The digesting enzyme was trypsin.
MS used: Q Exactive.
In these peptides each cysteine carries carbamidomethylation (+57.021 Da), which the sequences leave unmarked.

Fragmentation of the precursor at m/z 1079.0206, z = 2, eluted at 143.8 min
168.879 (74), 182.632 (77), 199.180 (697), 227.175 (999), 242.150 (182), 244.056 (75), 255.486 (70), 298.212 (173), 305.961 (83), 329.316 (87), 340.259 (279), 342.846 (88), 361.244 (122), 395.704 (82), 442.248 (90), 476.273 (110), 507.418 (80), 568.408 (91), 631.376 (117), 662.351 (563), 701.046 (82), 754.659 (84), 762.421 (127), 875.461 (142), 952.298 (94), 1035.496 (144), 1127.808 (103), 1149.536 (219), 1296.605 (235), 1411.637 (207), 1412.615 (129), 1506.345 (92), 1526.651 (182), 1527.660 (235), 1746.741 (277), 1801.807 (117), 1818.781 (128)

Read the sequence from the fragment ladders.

The uncharged mass of the precursor at m/z 1079.0206 (2+) is 2156.027 Da.

y fragments, read from the C-terminus, starting with one water and one proton (19.018):
y 361.244: +342.226 = an open gap
y 476.273: +115.029 = D
y 662.351: +186.078 = W
y 875.461: +213.110 = a gap that may be G + R, or N + V (this step gives no order)
y 1035.496: +160.035 = C(+57.02)
y 1149.536: +114.040 = N
y 1296.605: +147.069 = F
y 1411.637: +115.032 = D
y 1526.651: +115.014 = D
y 1746.741: +220.090 = a gap that may be G + Y (this step gives no order)
Between the last y ion and the whole peptide (MH+): 410.29 = an open gap

From a start of one proton (1.007), the b ions read from the N-terminal end:
b2 227.175: +226.168 = a gap consistent with L/I + L/I
b3 340.259: +113.084 = L/I
b 631.376: +291.117 = a gap that may be Q + Y (this step gives no order)

From b 340.259, y 1746.741 and the neutral mass: 71.04 = A

That gives [226.168 Da]LA[220.090 Da]DDFNC[213.110 Da]WD[342.226 Da]; these steps do not settle the rest. Read L as L or I.

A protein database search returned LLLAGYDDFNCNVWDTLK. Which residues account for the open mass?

Gap 226.168 -> LL (226.168)
Gap 220.090 -> GY (220.085)
Gap 213.110 -> NV (213.111)
Gap 342.226 -> TLK (342.227)
Total: 2156.025 Da calculated, 2156.027 Da from the precursor.

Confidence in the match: confident, 99%
Assignments: 199.180 (a2), 227.175 (b2), 242.150 (int. LAG), 298.212 (int. LLA), 340.259 (b3), 361.244 (y3), 476.273 (y4), 631.376 (b6), 662.351 (y5), 875.461 (y7), 1035.496 (y8), 1149.536 (y9), 1296.605 (y10), 1411.637 (y11), 1526.651 (y12), 1527.660 (y12 iso1), 1746.741 (y14)